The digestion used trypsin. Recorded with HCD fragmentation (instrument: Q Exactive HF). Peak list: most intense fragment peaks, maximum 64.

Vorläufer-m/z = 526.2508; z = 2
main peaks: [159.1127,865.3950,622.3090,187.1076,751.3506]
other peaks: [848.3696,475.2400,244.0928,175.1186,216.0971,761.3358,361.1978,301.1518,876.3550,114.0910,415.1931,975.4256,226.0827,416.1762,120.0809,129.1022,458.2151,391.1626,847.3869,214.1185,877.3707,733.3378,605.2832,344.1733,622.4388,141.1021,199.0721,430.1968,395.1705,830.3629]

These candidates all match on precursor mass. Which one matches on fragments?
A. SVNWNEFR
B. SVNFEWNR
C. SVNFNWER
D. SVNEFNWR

D, SVNEFNWR. b and y ion matches: 6 for A, 7 for B, 6 for C and 9 for D.

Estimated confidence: almost certain
Peak labels:
immonium F	120.0809
a2	159.1127
y1	175.1186
b2	187.1076
internal-VN	214.1185
internal-NE-28	216.0971
internal-NE-18	226.0827
internal-NE	244.0928
b3	301.1518
y2-17	344.1733
y2	361.1978
internal-NEF	391.1626
b4	430.1968
y3-17	458.2151
y3	475.2400
y4-17	605.2832
y4	622.3090
y5-18	733.3378
y5	751.3506
y6-18	847.3869
y6-17	848.3696
y6	865.3950